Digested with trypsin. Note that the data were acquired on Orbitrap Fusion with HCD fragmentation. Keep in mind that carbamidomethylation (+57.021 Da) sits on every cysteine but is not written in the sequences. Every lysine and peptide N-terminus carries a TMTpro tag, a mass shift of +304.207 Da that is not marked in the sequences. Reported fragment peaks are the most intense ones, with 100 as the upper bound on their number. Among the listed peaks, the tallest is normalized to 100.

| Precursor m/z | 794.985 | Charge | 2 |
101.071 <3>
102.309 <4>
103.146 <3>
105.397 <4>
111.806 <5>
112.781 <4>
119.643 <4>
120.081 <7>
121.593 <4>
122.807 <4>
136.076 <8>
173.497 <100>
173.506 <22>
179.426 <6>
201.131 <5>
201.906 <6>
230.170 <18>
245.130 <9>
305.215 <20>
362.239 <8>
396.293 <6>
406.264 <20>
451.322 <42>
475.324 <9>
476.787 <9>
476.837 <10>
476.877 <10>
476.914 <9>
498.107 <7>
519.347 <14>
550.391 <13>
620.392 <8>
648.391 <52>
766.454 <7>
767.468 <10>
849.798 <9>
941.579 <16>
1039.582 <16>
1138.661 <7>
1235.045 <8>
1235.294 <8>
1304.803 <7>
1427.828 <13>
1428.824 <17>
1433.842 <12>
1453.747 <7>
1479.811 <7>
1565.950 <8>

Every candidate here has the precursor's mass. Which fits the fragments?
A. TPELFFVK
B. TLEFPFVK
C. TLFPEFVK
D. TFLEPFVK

The answer is B, TLEFPFVK.

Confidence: 98%
Assignments: y1 = 451.322, y2 = 550.391, y5 = 941.579, b1 = 406.264, b2 = 519.347, b3 = 648.391, b6 = 1039.582, b7 = 1138.661, a3 = 620.392, immonium F = 120.081, cleaved tag = 305.215